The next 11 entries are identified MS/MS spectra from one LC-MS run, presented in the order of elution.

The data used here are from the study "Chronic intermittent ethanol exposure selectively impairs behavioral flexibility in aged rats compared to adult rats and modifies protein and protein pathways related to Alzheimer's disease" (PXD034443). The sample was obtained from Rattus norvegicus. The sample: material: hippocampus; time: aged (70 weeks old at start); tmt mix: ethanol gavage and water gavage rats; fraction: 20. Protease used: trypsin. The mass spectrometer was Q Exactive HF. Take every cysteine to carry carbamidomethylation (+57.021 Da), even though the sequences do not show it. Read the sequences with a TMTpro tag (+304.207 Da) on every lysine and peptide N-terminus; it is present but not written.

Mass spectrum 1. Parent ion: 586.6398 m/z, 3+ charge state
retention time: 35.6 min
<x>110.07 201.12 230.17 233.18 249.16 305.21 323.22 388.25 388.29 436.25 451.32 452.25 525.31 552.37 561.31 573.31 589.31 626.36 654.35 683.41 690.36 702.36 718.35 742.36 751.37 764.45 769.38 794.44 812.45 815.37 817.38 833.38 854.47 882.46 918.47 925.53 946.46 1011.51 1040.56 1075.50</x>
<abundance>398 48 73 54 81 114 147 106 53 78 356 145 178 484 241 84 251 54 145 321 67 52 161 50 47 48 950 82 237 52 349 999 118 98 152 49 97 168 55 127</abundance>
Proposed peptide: M[+15.9949]HEDIEMTK [0.99]
Peak assignments: 451.32 -> y1, 552.37 -> y2, 683.41 -> y3, 812.45 -> y4, 925.53 -> y5, 1040.56 -> y6, 452.25 -> b1, 589.31 -> b2, 718.35 -> b3, 833.38 -> b4, 946.46 -> b5, 1075.50 -> b6, 794.44 -> y4-H2O, 525.31 -> b2-CH4SO, 654.35 -> b3-CH4SO, 769.38 -> b4-CH4SO, 815.37 -> b4-H2O, 882.46 -> b5-CH4SO, 1011.51 -> b6-CH4SO, 561.31 -> a2, 690.36 -> a3, 918.47 -> a5, 110.07 -> imm H, 305.21 -> tag ion

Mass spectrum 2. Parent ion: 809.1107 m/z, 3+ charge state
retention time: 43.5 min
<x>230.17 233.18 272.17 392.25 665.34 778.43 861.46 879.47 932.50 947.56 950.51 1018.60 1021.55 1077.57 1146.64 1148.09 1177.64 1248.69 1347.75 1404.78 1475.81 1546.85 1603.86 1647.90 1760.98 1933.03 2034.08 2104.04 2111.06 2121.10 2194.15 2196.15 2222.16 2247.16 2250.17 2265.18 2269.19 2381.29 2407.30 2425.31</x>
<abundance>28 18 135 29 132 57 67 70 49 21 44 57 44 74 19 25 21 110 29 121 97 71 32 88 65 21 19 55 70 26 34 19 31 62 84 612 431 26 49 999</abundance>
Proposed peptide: STGDITAAGVTEANKEPR [0.99]
Peak assignments: 272.17 -> y2, 947.56 -> y5, 1018.60 -> y6, 1248.69 -> y8, 1347.75 -> y9, 1404.78 -> y10, 1475.81 -> y11, 1546.85 -> y12, 1647.90 -> y13, 1760.98 -> y14, 1933.03 -> y16, 2034.08 -> y17, 392.25 -> b1, 665.34 -> b4, 778.43 -> b5, 879.47 -> b6, 950.51 -> b7, 1021.55 -> b8, 1177.64 -> b10, 1077.57 -> b16²⁺, 861.46 -> b6-H2O, 932.50 -> b7-H2O, 2425.31 -> prec

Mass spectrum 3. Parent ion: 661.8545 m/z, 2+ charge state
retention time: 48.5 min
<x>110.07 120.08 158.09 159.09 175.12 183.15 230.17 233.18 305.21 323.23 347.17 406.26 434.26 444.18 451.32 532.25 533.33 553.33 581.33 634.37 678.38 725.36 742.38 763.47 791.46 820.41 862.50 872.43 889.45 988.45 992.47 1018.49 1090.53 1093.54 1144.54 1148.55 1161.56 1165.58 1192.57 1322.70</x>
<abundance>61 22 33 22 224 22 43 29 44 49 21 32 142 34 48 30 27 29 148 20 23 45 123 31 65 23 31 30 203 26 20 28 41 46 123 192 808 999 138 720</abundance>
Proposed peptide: EFPIANGDR [0.99]
Peak assignments: 175.12 -> y1, 347.17 -> y3, 532.25 -> y5, 742.38 -> y7, 889.45 -> y8, 434.26 -> b1, 581.33 -> b2, 678.38 -> b3, 791.46 -> b4, 862.50 -> b5, 158.09 -> y1-NH3, 444.18 -> y4-NH3, 725.36 -> y7-NH3, 872.43 -> y8-NH3, 406.26 -> a1, 553.33 -> a2, 763.47 -> a4, 1322.70 -> prec, 120.08 -> imm F, 305.21 -> tag ion

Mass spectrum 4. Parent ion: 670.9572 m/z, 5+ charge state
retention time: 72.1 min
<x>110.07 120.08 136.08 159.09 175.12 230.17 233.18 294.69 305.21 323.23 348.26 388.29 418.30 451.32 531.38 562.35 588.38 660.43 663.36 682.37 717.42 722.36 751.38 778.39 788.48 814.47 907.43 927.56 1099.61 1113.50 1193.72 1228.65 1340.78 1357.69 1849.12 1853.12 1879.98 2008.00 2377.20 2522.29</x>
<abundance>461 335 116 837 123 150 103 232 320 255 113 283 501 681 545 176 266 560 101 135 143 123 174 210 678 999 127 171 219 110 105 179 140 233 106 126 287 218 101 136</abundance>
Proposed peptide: LLEQWEKDDDIEEGDLPEHK [0.99]
Peak assignments: 451.32 -> y1, 588.38 -> y2, 294.69 -> y2²⁺, 717.42 -> y3, 814.47 -> y4, 927.56 -> y5, 1099.61 -> y7, 1228.65 -> y8, 1357.69 -> y9, 2377.20 -> y15, 418.30 -> b1, 531.38 -> b2, 660.43 -> b3, 788.48 -> b4, 562.35 -> internal-EK, 663.36 -> internal-KDD, 778.39 -> internal-KDDD, 110.07 -> imm H, 159.09 -> imm W, 305.21 -> tag ion

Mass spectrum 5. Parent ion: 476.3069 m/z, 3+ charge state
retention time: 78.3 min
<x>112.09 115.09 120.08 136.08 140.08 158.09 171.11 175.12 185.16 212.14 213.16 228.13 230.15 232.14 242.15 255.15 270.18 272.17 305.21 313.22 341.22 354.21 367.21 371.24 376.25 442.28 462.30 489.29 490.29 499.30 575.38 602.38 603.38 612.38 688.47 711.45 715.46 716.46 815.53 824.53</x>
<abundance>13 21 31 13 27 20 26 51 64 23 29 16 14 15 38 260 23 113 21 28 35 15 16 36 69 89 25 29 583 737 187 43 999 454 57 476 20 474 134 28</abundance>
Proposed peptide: ANLIVLGAVPR [0.99]
Peak assignments: 175.12 -> y1, 272.17 -> y2, 371.24 -> y3, 442.28 -> y4, 499.30 -> y5, 612.38 -> y6, 711.45 -> y7, 824.53 -> y8, 376.25 -> b1, 490.29 -> b2, 603.38 -> b3, 716.46 -> b4, 815.53 -> b5, 158.09 -> y1-NH3, 255.15 -> y2-NH3, 354.21 -> y3-NH3, 462.30 -> a2, 575.38 -> a3, 688.47 -> a4, 171.11 -> internal-LG, 185.16 -> internal-IV-CO, 213.16 -> internal-IV, 228.13 -> internal-NL, 242.15 -> internal-LGA, 270.18 -> internal-VLG, 341.22 -> internal-NLI, 112.09 -> imm R-NH3, 305.21 -> tag ion

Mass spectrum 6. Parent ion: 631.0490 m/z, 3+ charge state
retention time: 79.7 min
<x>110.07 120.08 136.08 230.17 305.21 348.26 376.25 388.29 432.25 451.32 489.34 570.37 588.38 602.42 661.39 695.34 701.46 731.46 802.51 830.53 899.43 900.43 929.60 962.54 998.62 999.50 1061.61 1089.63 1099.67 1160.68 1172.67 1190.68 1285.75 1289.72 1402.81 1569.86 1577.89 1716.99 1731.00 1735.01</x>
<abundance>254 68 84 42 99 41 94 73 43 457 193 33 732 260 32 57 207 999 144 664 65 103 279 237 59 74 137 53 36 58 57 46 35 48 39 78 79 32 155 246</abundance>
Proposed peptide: ALLEVVCTLHK [0.99]
Peak assignments: 451.32 -> y1, 588.38 -> y2, 701.46 -> y3, 802.51 -> y4, 962.54 -> y5, 1061.61 -> y6, 1160.68 -> y7, 1289.72 -> y8, 1402.81 -> y9, 376.25 -> b1, 489.34 -> b2, 602.42 -> b3, 731.46 -> b4, 830.53 -> b5, 929.60 -> b6, 1089.63 -> b7, 1190.68 -> b8, 570.37 -> y2-H2O, 1172.67 -> b8-H2O, 1285.75 -> b9-H2O, 348.26 -> a1, 110.07 -> imm H, 305.21 -> tag ion

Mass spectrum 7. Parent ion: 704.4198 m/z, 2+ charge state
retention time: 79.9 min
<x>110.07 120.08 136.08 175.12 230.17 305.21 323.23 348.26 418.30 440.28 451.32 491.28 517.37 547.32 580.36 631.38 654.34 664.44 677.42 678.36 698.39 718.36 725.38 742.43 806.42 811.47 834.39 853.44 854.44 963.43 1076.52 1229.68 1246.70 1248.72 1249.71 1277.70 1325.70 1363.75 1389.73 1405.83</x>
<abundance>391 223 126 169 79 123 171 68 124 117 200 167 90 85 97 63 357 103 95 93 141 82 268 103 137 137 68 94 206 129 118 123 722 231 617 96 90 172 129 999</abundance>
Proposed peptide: TFIPYPLPR [0.90]
Peak assignments: 175.12 -> y1, 742.43 -> y6, 120.08 -> imm F, 136.08 -> imm Y, 305.21 -> tag ion

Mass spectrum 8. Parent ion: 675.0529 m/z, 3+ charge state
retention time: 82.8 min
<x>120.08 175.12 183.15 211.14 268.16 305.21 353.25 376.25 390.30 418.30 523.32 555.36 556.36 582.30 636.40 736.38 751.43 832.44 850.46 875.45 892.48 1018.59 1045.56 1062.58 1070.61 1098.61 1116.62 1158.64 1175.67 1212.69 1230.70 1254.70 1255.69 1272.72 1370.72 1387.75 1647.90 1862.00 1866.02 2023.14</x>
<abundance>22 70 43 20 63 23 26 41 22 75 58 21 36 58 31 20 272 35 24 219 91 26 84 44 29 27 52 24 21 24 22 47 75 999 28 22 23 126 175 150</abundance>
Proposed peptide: AFIDPLGLPGRPFYR [0.99]
Peak assignments: 175.12 -> y1, 582.30 -> y4, 892.48 -> y7, 1062.58 -> y9, 1175.67 -> y10, 1272.72 -> y11, 1387.75 -> y12, 1647.90 -> y14, 376.25 -> b1, 523.32 -> b2, 636.40 -> b3, 751.43 -> b4, 1018.59 -> b7, 875.45 -> y7-NH3, 1045.56 -> y9-NH3, 1158.64 -> y10-NH3, 1255.69 -> y11-NH3, 1370.72 -> y12-NH3, 2023.14 -> prec, 183.15 -> internal-PL-CO, 211.14 -> internal-PL, 268.16 -> internal-PLG, 120.08 -> imm F, 305.21 -> tag ion

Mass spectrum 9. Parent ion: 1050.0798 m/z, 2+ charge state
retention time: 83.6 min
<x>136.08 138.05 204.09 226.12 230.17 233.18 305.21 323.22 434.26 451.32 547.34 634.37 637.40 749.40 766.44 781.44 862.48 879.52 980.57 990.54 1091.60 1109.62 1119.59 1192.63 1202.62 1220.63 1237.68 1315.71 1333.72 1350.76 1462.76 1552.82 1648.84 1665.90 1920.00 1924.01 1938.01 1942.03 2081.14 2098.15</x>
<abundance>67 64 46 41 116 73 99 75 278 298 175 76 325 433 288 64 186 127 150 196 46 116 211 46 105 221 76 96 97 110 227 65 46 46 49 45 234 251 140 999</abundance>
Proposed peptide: EISDLQETIEWK [0.99]
Peak assignments: 451.32 -> y1, 637.40 -> y2, 766.44 -> y3, 879.52 -> y4, 980.57 -> y5, 1109.62 -> y6, 1237.68 -> y7, 1350.76 -> y8, 1552.82 -> y10, 1665.90 -> y11, 434.26 -> b1, 547.34 -> b2, 634.37 -> b3, 749.40 -> b4, 862.48 -> b5, 990.54 -> b6, 1119.59 -> b7, 1220.63 -> b8, 1333.72 -> b9, 1462.76 -> b10, 1648.84 -> b11, 1091.60 -> y6-H2O, 1202.62 -> b8-H2O, 1315.71 -> b9-H2O, 1192.63 -> a8, 305.21 -> tag ion

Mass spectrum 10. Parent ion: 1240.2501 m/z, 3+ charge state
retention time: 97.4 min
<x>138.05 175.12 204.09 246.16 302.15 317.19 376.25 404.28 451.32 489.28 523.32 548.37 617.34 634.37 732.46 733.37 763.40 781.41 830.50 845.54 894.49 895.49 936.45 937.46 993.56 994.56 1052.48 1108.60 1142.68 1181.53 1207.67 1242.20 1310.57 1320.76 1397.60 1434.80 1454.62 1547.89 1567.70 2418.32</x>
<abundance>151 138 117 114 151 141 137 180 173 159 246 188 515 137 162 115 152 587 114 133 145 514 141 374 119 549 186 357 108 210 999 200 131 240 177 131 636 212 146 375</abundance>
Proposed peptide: VTEM[+15.9949]LVNVLNICSDDELGSEEDGFDGATAAAR [0.90]
Peak assignments: 175.12 -> y1, 246.16 -> y2, 317.19 -> y3, 489.28 -> y5, 617.34 -> y7, 936.45 -> y10, 404.28 -> b1, 634.37 -> b3, 781.41 -> b4, 894.49 -> b5, 993.56 -> b6, 763.40 -> b4-H2O, 830.50 -> b5-CH4SO, 1142.68 -> b8-CH4SO

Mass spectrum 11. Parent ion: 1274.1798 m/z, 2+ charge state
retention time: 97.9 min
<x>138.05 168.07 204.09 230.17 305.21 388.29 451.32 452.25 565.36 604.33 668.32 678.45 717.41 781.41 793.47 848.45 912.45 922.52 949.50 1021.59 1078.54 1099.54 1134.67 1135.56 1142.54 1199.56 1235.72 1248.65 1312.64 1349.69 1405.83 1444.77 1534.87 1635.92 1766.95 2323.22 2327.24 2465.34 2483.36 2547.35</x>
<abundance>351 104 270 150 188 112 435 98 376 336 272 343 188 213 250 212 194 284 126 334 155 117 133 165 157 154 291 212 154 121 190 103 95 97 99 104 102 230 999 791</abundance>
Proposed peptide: M[+15.9949]TDIMTEGITIVEDINK [0.99]
Peak assignments: 451.32 -> y1, 565.36 -> y2, 678.45 -> y3, 793.47 -> y4, 922.52 -> y5, 1021.59 -> y6, 1134.67 -> y7, 1235.72 -> y8, 1405.83 -> y10, 1534.87 -> y11, 1635.92 -> y12, 1766.95 -> y13, 452.25 -> b1, 668.32 -> b3, 781.41 -> b4, 912.45 -> b5, 1142.54 -> b7, 1199.56 -> b8, 1312.64 -> b9, 604.33 -> b3-CH4SO, 717.41 -> b4-CH4SO, 848.45 -> b5-CH4SO, 949.50 -> b6-CH4SO, 1078.54 -> b7-CH4SO, 1135.56 -> b8-CH4SO, 1248.65 -> b9-CH4SO, 1349.69 -> b10-CH4SO, 2547.35 -> prec, 305.21 -> tag ion